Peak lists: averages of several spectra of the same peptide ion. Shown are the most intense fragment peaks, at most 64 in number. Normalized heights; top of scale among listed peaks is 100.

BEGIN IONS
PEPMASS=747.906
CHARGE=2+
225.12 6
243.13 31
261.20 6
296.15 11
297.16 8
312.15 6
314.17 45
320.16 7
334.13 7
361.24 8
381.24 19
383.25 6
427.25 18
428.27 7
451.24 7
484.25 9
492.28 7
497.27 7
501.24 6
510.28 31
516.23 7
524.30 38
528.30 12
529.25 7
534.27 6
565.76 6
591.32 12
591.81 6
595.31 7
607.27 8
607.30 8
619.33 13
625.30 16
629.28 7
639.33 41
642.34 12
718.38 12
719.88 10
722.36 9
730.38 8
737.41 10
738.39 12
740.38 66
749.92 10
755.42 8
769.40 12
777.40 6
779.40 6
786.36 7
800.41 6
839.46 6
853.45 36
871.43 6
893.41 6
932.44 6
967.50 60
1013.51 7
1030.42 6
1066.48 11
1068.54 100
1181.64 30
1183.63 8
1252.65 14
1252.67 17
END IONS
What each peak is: 225.12: b2-H2O, 243.13: b2, 296.15: b3-H2O, 314.17: b3, 361.24: y3, 427.25: b4, 484.25: y8^2+, 510.28: b5-H2O, 524.30: y4, 528.30: b5, 591.32: y10^2+, 591.81: y10^2+ iso1, 625.30: b6-NH3, 639.33: y5, 642.34: b6, 722.36: y6-H2O, 737.41: b7-H2O, 738.39: b7-NH3, 740.38: y6, 755.42: b7, 839.46: b8-NH3, 853.45: y7, 967.50: y8, 1068.54: y9, 1181.64: y10, 1252.67: y11
Ranking: {"ELAITNLTN(+0.98)YLTK": 0.99}
PTMs: deamidation on N9
Chemical formula: C67H111N15O23
Explained intensity: 68%
Bonds covered: 9 of 12

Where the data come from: The sample analysed here came from Zea mays. Fragmentation = CID.